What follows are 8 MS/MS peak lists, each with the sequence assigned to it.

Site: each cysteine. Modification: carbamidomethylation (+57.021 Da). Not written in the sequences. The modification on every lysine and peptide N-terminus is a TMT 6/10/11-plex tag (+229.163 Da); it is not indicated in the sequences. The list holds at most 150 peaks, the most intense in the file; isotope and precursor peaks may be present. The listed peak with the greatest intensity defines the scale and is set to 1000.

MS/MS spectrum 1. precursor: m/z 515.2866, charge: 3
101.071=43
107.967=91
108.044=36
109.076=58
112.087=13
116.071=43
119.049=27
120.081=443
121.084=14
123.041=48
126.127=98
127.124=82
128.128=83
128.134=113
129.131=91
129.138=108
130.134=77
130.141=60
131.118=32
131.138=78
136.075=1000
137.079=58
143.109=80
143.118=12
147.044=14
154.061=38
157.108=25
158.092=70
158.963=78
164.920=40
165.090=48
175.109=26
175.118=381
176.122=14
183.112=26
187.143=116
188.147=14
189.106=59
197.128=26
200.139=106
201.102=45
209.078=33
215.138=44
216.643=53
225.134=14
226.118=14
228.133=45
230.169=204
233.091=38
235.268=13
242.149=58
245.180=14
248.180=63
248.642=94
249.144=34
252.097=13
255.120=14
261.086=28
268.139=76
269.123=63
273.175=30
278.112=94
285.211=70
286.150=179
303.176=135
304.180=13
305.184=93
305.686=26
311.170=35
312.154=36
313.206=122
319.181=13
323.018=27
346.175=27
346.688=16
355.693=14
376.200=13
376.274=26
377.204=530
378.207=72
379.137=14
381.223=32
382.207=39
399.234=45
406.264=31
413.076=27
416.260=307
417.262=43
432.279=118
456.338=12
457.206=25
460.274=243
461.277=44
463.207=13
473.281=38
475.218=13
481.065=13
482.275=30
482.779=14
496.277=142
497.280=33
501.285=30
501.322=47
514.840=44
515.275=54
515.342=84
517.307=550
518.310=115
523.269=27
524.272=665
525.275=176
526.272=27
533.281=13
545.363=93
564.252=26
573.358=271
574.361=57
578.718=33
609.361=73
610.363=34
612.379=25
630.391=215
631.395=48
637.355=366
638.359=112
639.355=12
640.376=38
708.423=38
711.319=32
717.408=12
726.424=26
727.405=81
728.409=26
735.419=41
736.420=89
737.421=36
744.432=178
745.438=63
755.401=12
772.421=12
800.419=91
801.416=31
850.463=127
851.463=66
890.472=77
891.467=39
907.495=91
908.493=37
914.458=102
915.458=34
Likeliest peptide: M[+15.9949]FLYNLTLQR (confidence 0.99)
Bonds covered: 9 of 9
Order not shown by the fragments: none
Peak labels: 175.118 y1; 303.176 y2; 416.260 y3; 517.307 y4; 630.391 y5; 744.432 y6; 907.495 y7; 377.204 b1; 524.272 b2; 637.355 b3; 800.419 b4; 914.458 b5; 157.108 y1-H2O; 158.092 y1-NH3; 286.150 y2-NH3; 399.234 y3-NH3; 612.379 y5-H2O; 726.424 y6-H2O; 727.405 y6-NH3; 890.472 y7-NH3; 460.274 b2-CH4SO; 573.358 b3-CH4SO; 736.420 b4-CH4SO; 850.463 b5-CH4SO; 496.277 a2; 609.361 a3; 772.421 prec++; 187.143 internal LT-CO; 197.128 internal LT-H2O; 200.139 internal NL-CO; 215.138 internal LT; 228.133 internal NL; 242.149 internal LQ; 278.112 internal YN; 101.071 Q immonium; 112.087 R-NH3 immonium; 120.081 F immonium; 136.075 Y immonium; 230.169 intact tag; 126.127 tag reporter; 127.124 tag reporter; 128.128 tag reporter; 128.134 tag reporter; 129.131 tag reporter; 129.138 tag reporter; 130.134 tag reporter; 130.141 tag reporter; 131.138 tag reporter; 121.084 F immonium isotope; 137.079 Y immonium isotope; 176.122 y1 isotope; 188.147 internal LT-CO isotope; 304.180 y2 isotope; 378.207 b1 isotope; 417.262 y3 isotope; 461.277 b2-CH4SO isotope; 497.280 a2 isotope; 518.310 y4 isotope; 525.275 b2 isotope; 574.361 b3-CH4SO isotope; 610.363 a3 isotope; 631.395 y5 isotope; 638.359 b3 isotope; 728.409 y6-NH3 isotope; 737.421 b4-CH4SO isotope; 745.438 y6 isotope; 801.416 b4 isotope; 851.463 b5-CH4SO isotope; 891.467 y7-NH3 isotope; 908.493 y7 isotope; 915.458 b5 isotope

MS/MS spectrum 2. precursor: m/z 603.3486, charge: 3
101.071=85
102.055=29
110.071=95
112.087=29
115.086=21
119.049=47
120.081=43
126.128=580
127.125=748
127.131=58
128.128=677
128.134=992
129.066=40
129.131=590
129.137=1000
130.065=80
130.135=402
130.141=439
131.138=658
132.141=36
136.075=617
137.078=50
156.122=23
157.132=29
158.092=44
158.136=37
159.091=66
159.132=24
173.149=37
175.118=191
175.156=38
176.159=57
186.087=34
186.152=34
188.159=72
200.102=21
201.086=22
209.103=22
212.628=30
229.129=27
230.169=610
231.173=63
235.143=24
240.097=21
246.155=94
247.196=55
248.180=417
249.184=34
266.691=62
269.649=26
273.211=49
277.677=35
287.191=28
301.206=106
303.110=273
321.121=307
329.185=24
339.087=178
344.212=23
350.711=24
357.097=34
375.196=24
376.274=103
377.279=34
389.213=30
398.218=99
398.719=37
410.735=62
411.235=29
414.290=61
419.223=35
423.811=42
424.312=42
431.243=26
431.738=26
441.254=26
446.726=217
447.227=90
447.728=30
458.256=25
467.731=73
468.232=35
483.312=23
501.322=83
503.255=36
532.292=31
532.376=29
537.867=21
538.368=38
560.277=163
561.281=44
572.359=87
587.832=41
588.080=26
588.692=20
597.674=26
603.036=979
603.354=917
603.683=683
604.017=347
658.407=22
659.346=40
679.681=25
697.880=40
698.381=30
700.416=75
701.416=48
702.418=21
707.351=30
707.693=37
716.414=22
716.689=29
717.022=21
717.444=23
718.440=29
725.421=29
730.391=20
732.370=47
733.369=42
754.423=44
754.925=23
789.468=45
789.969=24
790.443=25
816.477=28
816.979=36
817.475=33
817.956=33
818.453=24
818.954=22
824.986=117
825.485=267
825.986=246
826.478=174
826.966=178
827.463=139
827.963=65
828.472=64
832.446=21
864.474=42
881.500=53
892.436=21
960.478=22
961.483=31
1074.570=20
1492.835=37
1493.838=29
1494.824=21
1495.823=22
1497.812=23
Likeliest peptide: AISAQQVYGEKR (confidence 0.99)
Bonds covered: 9 of 11
Order not shown by the fragments: Q6-V7, G9-E10
Peak labels: 175.118 y1; 532.376 y2; 266.691 y2++; 718.440 y4; 881.500 y5; 441.254 y5++; 697.880 y10++; 754.423 y11++; 301.206 b1; 414.290 b2; 501.322 b3; 572.359 b4; 700.416 b5; 158.092 y1-NH3; 864.474 y5-NH3; 483.312 b3-H2O; 273.211 a1; 597.674 prec-NH3+++; 603.354 prec+++; 101.071 Q immonium; 102.055 E immonium; 112.087 R-NH3 immonium; 136.075 Y immonium; 230.169 intact tag; 126.128 tag reporter; 127.125 tag reporter; 127.131 tag reporter; 128.128 tag reporter; 128.134 tag reporter; 129.131 tag reporter; 129.137 tag reporter; 130.135 tag reporter; 130.141 tag reporter; 131.138 tag reporter; 132.141 tag reporter isotope; 137.078 Y immonium isotope; 231.173 intact tag isotope; 603.683 prec+++ isotope; 604.017 prec+++ 2nd isotope; 698.381 y10++ isotope; 701.416 b5 isotope; 702.418 b5 2nd isotope; 754.925 y11++ isotope

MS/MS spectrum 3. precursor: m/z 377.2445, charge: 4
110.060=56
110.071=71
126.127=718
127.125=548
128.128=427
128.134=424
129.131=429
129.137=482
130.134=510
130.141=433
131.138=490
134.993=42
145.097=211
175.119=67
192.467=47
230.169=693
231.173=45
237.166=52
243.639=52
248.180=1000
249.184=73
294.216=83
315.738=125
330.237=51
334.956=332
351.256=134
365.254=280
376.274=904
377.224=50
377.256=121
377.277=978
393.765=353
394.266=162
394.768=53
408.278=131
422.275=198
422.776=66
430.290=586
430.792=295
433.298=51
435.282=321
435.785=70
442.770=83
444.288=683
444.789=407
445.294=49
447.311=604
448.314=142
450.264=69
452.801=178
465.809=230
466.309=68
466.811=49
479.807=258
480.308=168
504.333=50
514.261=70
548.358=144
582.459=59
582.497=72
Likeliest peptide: KAAGTATAK (confidence 0.99)
Bonds covered: 6 of 8
Order not shown by the fragments: A8-K9
Peak labels: 447.311 y2; 548.358 y3; 294.216 b1++; 365.254 b3++; 393.765 b4++; 444.288 b5++; 479.807 b6++; 430.290 y2-NH3; 435.282 b5-H2O++; 230.169 intact tag; 126.127 tag reporter; 127.125 tag reporter; 128.128 tag reporter; 128.134 tag reporter; 129.131 tag reporter; 129.137 tag reporter; 130.134 tag reporter; 130.141 tag reporter; 131.138 tag reporter; 231.173 intact tag isotope; 394.266 b4++ isotope; 394.768 b4++ 2nd isotope; 435.785 b5-H2O++ isotope; 444.789 b5++ isotope; 445.294 b5++ 2nd isotope; 448.314 y2 isotope; 480.308 b6++ isotope

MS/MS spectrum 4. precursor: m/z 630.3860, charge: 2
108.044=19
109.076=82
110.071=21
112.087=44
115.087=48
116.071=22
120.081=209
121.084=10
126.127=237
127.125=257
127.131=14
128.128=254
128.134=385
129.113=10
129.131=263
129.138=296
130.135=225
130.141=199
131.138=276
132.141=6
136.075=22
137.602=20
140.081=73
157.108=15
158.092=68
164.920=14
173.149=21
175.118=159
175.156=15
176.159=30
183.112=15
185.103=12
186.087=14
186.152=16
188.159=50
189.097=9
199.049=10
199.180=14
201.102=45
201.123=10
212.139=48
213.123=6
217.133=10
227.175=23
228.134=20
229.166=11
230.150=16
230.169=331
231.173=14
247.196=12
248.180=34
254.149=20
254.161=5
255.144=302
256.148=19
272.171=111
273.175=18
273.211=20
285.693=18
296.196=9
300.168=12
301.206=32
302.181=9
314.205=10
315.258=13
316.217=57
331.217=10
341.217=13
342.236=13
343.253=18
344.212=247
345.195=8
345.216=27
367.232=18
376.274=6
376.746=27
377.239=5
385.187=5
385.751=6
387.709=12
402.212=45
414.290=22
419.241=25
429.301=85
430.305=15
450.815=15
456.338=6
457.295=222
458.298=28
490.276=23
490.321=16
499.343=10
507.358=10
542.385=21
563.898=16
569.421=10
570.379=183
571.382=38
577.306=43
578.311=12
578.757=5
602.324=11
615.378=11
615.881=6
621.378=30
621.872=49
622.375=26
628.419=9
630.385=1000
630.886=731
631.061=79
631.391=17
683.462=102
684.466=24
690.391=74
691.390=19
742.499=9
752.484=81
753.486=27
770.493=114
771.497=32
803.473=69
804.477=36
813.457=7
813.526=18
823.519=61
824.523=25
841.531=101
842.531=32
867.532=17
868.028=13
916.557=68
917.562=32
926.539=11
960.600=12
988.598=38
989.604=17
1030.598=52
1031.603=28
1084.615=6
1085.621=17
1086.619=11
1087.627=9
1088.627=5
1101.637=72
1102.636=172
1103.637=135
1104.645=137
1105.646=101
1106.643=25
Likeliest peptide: NLILSAFPR (confidence 0.99)
Bonds covered: 8 of 8
Order not shown by the fragments: none
Peak labels: 175.118 y1; 272.171 y2; 419.241 y3; 490.276 y4; 577.306 y5; 690.391 y6; 803.473 y7; 916.557 y8; 344.212 b1; 457.295 b2; 570.379 b3; 683.462 b4; 770.493 b5; 841.531 b6; 988.598 b7; 157.108 y1-H2O; 158.092 y1-NH3; 254.161 y2-H2O; 255.144 y2-NH3; 402.212 y3-NH3; 752.484 b5-H2O; 823.519 b6-H2O; 316.217 a1; 429.301 a2; 542.385 a3; 742.499 a5; 960.600 a7; 621.378 prec-H2O++; 621.872 prec-NH3++; 630.385 prec++; 183.112 internal LS-H2O; 199.180 internal LI-CO; 201.123 internal LS; 227.175 internal LI; 296.196 internal ILS-H2O; 314.205 internal ILS; 112.087 R-NH3 immonium; 120.081 F immonium; 129.113 R immonium; 230.169 intact tag; 126.127 tag reporter; 127.125 tag reporter; 127.131 tag reporter; 128.128 tag reporter; 128.134 tag reporter; 129.131 tag reporter; 129.138 tag reporter; 130.135 tag reporter; 130.141 tag reporter; 131.138 tag reporter; 121.084 F immonium isotope; 132.141 tag reporter isotope; 231.173 intact tag isotope; 256.148 y2-NH3 isotope; 273.175 y2 isotope; 345.216 b1 isotope; 430.305 a2 isotope; 458.298 b2 isotope; 571.382 b3 isotope; 578.311 y5 isotope; 622.375 prec-NH3++ isotope; 630.886 prec++ isotope; 631.391 prec++ 2nd isotope; 684.466 b4 isotope; 691.390 y6 isotope; 753.486 b5-H2O isotope; 771.497 b5 isotope; 804.477 y7 isotope; 824.523 b6-H2O isotope; 842.531 b6 isotope; 917.562 y8 isotope; 989.604 b7 isotope

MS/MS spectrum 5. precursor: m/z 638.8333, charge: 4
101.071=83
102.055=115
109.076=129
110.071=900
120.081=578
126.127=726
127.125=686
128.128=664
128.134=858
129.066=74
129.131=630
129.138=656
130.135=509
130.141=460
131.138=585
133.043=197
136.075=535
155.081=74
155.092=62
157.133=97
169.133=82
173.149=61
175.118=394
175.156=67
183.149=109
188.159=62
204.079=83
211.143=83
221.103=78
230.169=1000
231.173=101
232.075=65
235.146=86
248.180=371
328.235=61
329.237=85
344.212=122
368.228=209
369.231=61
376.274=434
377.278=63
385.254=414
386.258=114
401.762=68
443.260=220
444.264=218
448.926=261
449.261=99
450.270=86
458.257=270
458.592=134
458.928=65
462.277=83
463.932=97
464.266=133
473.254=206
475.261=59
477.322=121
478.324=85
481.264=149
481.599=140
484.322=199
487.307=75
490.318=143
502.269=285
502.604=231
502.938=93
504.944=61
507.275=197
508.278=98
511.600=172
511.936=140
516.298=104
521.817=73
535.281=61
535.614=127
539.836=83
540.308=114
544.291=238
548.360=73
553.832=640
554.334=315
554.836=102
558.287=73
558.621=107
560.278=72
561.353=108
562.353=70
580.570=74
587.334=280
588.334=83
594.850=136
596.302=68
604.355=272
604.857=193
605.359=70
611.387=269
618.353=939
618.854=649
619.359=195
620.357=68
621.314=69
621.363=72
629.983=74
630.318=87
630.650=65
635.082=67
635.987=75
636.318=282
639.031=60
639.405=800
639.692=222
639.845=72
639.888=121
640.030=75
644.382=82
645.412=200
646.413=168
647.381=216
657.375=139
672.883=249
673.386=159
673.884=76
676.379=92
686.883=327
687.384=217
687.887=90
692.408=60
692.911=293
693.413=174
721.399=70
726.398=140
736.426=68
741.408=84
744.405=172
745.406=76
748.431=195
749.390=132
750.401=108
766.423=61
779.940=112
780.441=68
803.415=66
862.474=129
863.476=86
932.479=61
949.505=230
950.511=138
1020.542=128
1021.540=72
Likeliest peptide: GGEYLKEHCASNTYVPIR (confidence 0.99)
Bonds covered: 14 of 17
Order not shown by the fragments: G1-G2, L5-K6, P16-I17
Peak labels: 175.118 y1; 385.254 y3; 484.322 y4; 647.381 y5; 748.431 y6; 862.474 y7; 949.505 y8; 475.261 y8++; 1020.542 y9; 344.212 b2; 473.254 b3; 636.318 b4; 553.832 b6++; 618.353 b7++; 686.883 b8++; 458.257 b8+++; 511.600 b9+++; 535.281 b10+++; 635.987 b13+++; 368.228 y3-NH3; 932.479 y8-NH3; 183.149 internal PI-CO; 204.079 internal CA-CO; 211.143 internal PI; 232.075 internal CA; 487.307 internal KE; 102.055 E immonium; 110.071 H immonium; 133.043 C(cam) immonium; 136.075 Y immonium; 230.169 intact tag; 126.127 tag reporter; 127.125 tag reporter; 128.128 tag reporter; 128.134 tag reporter; 129.131 tag reporter; 129.138 tag reporter; 130.135 tag reporter; 130.141 tag reporter; 131.138 tag reporter; 231.173 intact tag isotope; 369.231 y3-NH3 isotope; 386.258 y3 isotope; 458.592 b8+++ isotope; 458.928 b8+++ 2nd isotope; 511.936 b9+++ isotope; 554.334 b6++ isotope; 554.836 b6++ 2nd isotope; 618.854 b7++ isotope; 619.359 b7++ 2nd isotope; 687.384 b8++ isotope; 687.887 b8++ 2nd isotope; 863.476 y7 isotope; 950.511 y8 isotope; 1021.540 y9 isotope

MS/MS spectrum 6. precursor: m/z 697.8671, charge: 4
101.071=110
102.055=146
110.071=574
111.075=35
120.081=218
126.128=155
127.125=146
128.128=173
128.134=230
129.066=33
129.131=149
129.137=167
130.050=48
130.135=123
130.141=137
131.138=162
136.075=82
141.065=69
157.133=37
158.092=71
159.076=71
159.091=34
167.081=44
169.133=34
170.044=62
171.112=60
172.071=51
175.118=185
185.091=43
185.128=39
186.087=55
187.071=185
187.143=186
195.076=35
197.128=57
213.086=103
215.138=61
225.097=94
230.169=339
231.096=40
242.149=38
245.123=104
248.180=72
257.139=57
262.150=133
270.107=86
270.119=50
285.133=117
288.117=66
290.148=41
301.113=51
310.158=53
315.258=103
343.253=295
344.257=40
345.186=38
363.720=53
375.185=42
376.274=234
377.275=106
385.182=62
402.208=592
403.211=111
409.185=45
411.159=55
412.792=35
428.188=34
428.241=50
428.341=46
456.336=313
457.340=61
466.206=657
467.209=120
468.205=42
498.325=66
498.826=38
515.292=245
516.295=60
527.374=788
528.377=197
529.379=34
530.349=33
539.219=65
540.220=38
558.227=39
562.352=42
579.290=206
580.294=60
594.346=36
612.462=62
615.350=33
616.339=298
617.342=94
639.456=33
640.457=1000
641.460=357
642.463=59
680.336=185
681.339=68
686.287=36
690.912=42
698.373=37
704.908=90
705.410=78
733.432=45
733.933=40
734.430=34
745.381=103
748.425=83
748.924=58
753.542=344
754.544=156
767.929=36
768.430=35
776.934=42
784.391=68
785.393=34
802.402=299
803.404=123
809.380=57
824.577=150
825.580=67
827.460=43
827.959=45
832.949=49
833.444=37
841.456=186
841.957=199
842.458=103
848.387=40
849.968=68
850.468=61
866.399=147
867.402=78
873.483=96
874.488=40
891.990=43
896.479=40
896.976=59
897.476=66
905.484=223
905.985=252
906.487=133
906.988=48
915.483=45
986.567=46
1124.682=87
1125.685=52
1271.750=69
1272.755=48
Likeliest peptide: LIALLANGEFHSGEQLGETLGM[+15.9949]SR (confidence 0.99)
Bonds covered: 21 of 23
Order not shown by the fragments: N7-E9
Peak labels: 175.118 y1; 262.150 y2; 409.185 y3; 466.206 y4; 579.290 y5; 290.148 y5++; 680.336 y6; 809.380 y7; 866.399 y8; 343.253 b1; 456.336 b2; 527.374 b3; 640.457 b4; 753.542 b5; 824.577 b6; 1124.682 b9; 1271.750 b10; 704.908 b11++; 748.425 b12++; 776.934 b13++; 841.456 b14++; 905.484 b15++; 158.092 y1-NH3; 245.123 y2-NH3; 345.186 y3-CH4SO; 402.208 y4-CH4SO; 515.292 y5-CH4SO; 616.339 y6-CH4SO; 745.381 y7-CH4SO; 802.402 y8-CH4SO; 848.387 y8-H2O; 915.483 y9-CH4SO; 767.929 b13-H2O++; 832.949 b14-NH3++; 896.479 b15-H2O++; 896.976 b15-NH3++; 315.258 a1; 428.341 a2; 612.462 a4; 157.133 internal IA-CO; 159.076 internal GE-CO; 171.112 internal LG; 172.071 internal NG; 185.128 internal IA; 186.087 internal AN; 187.071 internal GE; 187.143 internal TL-CO; 197.128 internal TL-H2O; 213.086 internal ET-H2O; 215.138 internal TL; 225.097 internal HS; 231.096 internal ET; 242.149 internal QL; 257.139 internal FH-CO; 270.107 internal GET-H2O; 285.133 internal FH; 288.117 internal GET; 301.113 internal NGE; 411.159 internal HSGE; 101.071 Q immonium; 102.055 E immonium; 110.071 H immonium; 120.081 F immonium; 230.169 intact tag; 126.128 tag reporter; 127.125 tag reporter; 128.128 tag reporter; 128.134 tag reporter; 129.131 tag reporter; 129.137 tag reporter; 130.135 tag reporter; 130.141 tag reporter; 131.138 tag reporter; 111.075 H immonium isotope; 344.257 b1 isotope; 403.211 y4-CH4SO isotope; 457.340 b2 isotope; 467.209 y4 isotope; 516.295 y5-CH4SO isotope; 528.377 b3 isotope; 529.379 b3 2nd isotope; 580.294 y5 isotope; 617.342 y6-CH4SO isotope; 641.460 b4 isotope; 642.463 b4 2nd isotope; 681.339 y6 isotope; 705.410 b11++ isotope; 748.924 b12++ isotope; 754.544 b5 isotope; 768.430 b13-H2O++ isotope; 803.404 y8-CH4SO isotope; 825.580 b6 isotope; 833.444 b14-NH3++ isotope; 841.957 b14++ isotope; 842.458 b14++ 2nd isotope; 867.402 y8 isotope; 897.476 b15-NH3++ isotope; 905.985 b15++ isotope; 906.487 b15++ 2nd isotope; 906.988 b15++ 3rd isotope; 1125.685 b9 isotope; 1272.755 b10 isotope

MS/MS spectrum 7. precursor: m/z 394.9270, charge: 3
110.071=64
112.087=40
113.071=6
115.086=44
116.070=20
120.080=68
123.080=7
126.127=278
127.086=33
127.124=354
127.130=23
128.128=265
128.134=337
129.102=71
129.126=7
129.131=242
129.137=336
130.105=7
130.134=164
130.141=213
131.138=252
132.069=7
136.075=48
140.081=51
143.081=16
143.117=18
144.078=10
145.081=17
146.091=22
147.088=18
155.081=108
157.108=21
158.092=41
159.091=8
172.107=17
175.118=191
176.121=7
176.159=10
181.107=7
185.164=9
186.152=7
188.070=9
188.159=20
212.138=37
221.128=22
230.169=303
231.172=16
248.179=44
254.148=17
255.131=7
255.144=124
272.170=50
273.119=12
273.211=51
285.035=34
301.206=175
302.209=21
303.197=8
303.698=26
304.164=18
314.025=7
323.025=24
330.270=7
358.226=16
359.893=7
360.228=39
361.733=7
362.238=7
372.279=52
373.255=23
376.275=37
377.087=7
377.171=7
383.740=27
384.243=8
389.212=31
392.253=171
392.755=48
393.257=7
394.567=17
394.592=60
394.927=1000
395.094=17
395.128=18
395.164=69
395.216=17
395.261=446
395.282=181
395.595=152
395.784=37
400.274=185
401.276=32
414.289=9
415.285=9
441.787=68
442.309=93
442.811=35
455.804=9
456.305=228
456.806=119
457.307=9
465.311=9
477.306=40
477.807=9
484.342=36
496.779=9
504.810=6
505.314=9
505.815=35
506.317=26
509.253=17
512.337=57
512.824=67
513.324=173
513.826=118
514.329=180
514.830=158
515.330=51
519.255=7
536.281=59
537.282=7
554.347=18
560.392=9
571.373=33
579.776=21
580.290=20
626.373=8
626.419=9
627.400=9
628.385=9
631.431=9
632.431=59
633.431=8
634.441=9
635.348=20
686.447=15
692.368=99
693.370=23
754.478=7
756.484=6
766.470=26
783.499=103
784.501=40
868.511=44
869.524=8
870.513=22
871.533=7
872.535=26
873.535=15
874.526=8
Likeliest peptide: AVPGKPR (confidence 0.99)
Bonds covered: 6 of 6
Order not shown by the fragments: none
Peak labels: 175.118 y1; 272.170 y2; 686.447 y4; 783.499 y5; 392.253 y5++; 441.787 y6++; 301.206 b1; 400.274 b2; 554.347 b4; 456.305 b5++; 157.108 y1-H2O; 158.092 y1-NH3; 255.144 y2-NH3; 766.470 y5-NH3; 383.740 y5-NH3++; 273.211 a1; 372.279 a2; 394.927 prec+++; 254.148 internal VPG; 512.337 internal PGK; 112.087 R-NH3 immonium; 230.169 intact tag; 126.127 tag reporter; 127.124 tag reporter; 127.130 tag reporter; 128.128 tag reporter; 128.134 tag reporter; 129.126 tag reporter; 129.131 tag reporter; 129.137 tag reporter; 130.134 tag reporter; 130.141 tag reporter; 131.138 tag reporter; 176.121 y1 isotope; 231.172 intact tag isotope; 302.209 b1 isotope; 384.243 y5-NH3++ isotope; 392.755 y5++ isotope; 393.257 y5++ 2nd isotope; 401.276 b2 isotope; 456.806 b5++ isotope; 457.307 b5++ 2nd isotope; 784.501 y5 isotope

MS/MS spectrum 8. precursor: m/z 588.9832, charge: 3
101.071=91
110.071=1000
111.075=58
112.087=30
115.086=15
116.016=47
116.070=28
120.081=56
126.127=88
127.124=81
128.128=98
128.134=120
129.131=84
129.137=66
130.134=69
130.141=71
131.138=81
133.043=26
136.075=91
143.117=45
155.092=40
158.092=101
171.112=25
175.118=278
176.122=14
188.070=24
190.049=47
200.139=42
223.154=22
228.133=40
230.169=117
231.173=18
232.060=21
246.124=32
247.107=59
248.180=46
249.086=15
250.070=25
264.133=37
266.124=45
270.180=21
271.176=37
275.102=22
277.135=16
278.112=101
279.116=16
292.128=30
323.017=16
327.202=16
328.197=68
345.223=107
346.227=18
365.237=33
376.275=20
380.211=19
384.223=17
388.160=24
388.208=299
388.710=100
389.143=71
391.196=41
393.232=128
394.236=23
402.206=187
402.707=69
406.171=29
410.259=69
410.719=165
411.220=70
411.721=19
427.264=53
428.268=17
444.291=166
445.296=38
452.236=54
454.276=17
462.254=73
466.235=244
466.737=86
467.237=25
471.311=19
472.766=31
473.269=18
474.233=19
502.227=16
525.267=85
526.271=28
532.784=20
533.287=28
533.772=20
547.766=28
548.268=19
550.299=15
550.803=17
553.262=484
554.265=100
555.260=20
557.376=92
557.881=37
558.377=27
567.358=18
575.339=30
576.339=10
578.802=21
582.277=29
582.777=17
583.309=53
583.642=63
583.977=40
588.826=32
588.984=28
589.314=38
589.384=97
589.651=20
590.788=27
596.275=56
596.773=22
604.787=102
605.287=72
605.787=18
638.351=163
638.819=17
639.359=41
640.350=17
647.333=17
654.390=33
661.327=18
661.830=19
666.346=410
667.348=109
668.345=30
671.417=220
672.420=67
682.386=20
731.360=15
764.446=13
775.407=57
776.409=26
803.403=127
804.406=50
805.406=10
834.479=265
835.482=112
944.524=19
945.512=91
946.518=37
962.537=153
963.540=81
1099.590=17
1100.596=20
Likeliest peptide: YCLHQYNIVGLR (confidence 0.99)
Bonds covered: 10 of 11
Order not shown by the fragments: G10-L11
Peak labels: 175.118 y1; 345.223 y3; 444.291 y4; 557.376 y5; 671.417 y6; 834.479 y7; 962.537 y8; 1099.590 y9; 550.299 y9++; 393.232 b1; 553.262 b2; 666.346 b3; 803.403 b4; 402.206 b4++; 466.235 b5++; 547.766 b6++; 604.787 b7++; 661.327 b8++; 158.092 y1-NH3; 271.176 y2-NH3; 328.197 y3-NH3; 427.264 y4-NH3; 654.390 y6-NH3; 945.512 y8-NH3; 596.275 b7-NH3++; 365.237 a1; 525.267 a2; 638.351 a3; 775.407 a4; 583.309 prec-NH3+++; 588.984 prec+++; 143.117 internal GL-CO; 171.112 internal GL; 200.139 internal NI-CO; 228.133 internal NI; 264.133 internal QY-CO; 266.124 internal HQ; 270.180 internal IVG; 278.112 internal YN; 292.128 internal QY; 327.202 internal NIV; 384.223 internal NIVG; 391.196 internal YNI; 406.171 internal QYN; 101.071 Q immonium; 110.071 H immonium; 112.087 R-NH3 immonium; 133.043 C(cam) immonium; 136.075 Y immonium; 230.169 intact tag; 126.127 tag reporter; 127.124 tag reporter; 128.128 tag reporter; 128.134 tag reporter; 129.131 tag reporter; 129.137 tag reporter; 130.134 tag reporter; 130.141 tag reporter; 131.138 tag reporter; 111.075 H immonium isotope; 176.122 y1 isotope; 231.173 intact tag isotope; 279.116 internal YN isotope; 346.227 y3 isotope; 394.236 b1 isotope; 402.707 b4++ isotope; 428.268 y4-NH3 isotope; 445.296 y4 isotope; 466.737 b5++ isotope; 467.237 b5++ 2nd isotope; 526.271 a2 isotope; 548.268 b6++ isotope; 550.803 y9++ isotope; 554.265 b2 isotope; 558.377 y5 isotope; 583.642 prec-NH3+++ isotope; 583.977 prec-NH3+++ 2nd isotope; 589.314 prec+++ isotope; 589.651 prec+++ 2nd isotope; 596.773 b7-NH3++ isotope; 605.287 b7++ isotope; 605.787 b7++ 2nd isotope; 639.359 a3 isotope; 661.830 b8++ isotope; 667.348 b3 isotope; 672.420 y6 isotope; 776.409 a4 isotope; 804.406 b4 isotope; 805.406 b4 2nd isotope; 835.482 y7 isotope; 946.518 y8-NH3 isotope; 963.540 y8 isotope; 1100.596 y9 isotope

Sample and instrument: Derived from Mus musculus. The sample: material: CD4+ T cell blasts; extract: streptavidin affinity purification; mixed: p110δ-AviTag vs control pull-down, unstimulated vs TCR-stimulated. The peptides result from digestion with trypsin. Mass spectrometer Q Exactive Plus, fragmentation HCD.